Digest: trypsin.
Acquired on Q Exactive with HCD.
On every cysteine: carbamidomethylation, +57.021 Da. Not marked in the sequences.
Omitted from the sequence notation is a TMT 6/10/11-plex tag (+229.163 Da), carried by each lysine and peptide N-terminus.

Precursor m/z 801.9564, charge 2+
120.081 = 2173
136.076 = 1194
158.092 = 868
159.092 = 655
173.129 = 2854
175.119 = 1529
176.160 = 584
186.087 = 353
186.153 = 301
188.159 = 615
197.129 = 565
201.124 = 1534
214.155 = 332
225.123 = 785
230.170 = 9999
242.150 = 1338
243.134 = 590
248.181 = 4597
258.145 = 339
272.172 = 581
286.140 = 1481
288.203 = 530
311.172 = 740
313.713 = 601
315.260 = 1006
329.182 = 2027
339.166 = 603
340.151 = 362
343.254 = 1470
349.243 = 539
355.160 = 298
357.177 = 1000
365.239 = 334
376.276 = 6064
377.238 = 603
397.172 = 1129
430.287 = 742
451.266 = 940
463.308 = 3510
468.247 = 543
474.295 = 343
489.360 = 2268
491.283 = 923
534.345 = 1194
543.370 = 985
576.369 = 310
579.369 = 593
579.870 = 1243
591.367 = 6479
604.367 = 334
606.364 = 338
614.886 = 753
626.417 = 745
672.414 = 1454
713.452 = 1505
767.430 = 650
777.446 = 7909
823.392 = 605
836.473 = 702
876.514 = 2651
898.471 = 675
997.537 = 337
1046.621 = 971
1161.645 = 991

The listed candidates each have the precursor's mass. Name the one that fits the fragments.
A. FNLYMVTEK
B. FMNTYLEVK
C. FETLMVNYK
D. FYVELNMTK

FNLYMVTEK, labeled A. Matches among the b and y ions: 9 for A, 2 for B, 2 for C and 2 for D.

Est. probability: 90%
Peak identities: 230.170 -> whole tag, 376.276 -> y1, 120.081 -> imm(F), 136.076 -> imm(Y), 491.283 -> b2, 836.473 -> y5, 898.471 -> b5, 767.430 -> b4, 377.238 -> b1, 349.243 -> a1, 606.364 -> y3, 997.537 -> b6, 604.367 -> b3, 576.369 -> a3